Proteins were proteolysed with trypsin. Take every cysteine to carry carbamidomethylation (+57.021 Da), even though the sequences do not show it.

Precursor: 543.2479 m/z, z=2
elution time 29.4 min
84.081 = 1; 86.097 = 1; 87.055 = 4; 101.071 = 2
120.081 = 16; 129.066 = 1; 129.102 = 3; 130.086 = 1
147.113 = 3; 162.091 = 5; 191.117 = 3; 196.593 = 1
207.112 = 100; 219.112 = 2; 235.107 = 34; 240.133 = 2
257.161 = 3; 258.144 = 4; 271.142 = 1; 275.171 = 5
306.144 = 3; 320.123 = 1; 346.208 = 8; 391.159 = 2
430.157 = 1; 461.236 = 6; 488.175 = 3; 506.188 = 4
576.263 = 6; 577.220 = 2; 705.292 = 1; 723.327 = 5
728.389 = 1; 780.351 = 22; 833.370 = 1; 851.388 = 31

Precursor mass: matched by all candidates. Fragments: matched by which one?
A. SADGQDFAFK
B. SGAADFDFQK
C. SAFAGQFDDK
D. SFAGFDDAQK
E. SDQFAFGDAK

D, namely SFAGFDDAQK.

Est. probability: 0.99
Identified fragments: 147.113: y1 | 275.171: y2 | 346.208: y3 | 461.236: y4 | 576.263: y5 | 723.327: y6 | 780.351: y7 | 851.388: y8 | 235.107: b2 | 306.144: b3 | 129.102: y1-H2O | 130.086: y1-NH3 | 257.161: y2-H2O | 258.144: y2-NH3 | 833.370: y8-H2O | 207.112: a2 | 129.066: internal AG | 191.117: internal FA-CO | 219.112: internal FA | 320.123: internal GFD | 391.159: internal AGFD | 430.157: internal DDAQ | 84.081: immonium K-NH3 | 101.071: immonium Q | 120.081: immonium F